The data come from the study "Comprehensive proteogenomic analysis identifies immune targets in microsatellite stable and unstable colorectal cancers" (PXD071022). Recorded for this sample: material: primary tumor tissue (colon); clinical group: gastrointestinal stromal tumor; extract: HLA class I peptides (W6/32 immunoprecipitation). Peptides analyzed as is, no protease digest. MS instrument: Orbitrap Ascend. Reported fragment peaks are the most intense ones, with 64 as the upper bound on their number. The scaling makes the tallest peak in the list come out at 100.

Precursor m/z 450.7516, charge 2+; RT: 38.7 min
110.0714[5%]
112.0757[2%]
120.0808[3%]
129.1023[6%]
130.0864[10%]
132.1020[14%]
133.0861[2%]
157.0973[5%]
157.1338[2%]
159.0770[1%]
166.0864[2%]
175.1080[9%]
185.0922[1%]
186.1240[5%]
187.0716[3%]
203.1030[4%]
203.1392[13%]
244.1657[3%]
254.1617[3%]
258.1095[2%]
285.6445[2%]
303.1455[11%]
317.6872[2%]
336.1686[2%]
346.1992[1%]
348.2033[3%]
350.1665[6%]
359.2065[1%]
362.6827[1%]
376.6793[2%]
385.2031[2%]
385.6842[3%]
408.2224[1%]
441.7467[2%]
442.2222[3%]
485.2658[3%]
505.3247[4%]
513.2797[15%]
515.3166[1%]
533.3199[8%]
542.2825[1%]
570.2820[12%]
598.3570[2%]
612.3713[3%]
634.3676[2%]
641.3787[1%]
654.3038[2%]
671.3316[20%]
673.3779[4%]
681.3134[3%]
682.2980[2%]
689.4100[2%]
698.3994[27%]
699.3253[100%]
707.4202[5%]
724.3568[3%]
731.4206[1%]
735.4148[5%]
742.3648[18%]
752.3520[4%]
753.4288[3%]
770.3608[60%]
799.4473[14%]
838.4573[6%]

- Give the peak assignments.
  110.0714 [H immonium], 120.0808 [F immonium], 166.0864 [y1], 175.1080 [a2], 185.0922 [b2-H2O], 203.1030 [b2], 303.1455 [y2], 348.2033 [int(PLH)], 359.2065 [b7-H2O²⁺], 441.7467 [prec-H2O²⁺], 513.2797 [y4], 598.3570 [b6], 641.3787 [y5], 698.3994 [y6], 707.4202 [a7], 735.4148 [b7], 799.4473 [y7]

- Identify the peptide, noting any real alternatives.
  TTGKPLHF, probability 0.99

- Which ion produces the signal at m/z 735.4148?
  The ion b7 gives the peak at m/z 735.4148; it corresponds to the first 7 residues (TTGKPLH), charge 1+.

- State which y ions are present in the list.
  y1, y2, y4, y5, y6 and y7.

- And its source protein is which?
  Peptidyl-prolyl cis-trans isomerase D (PPID, Q08752), residues 61 to 68.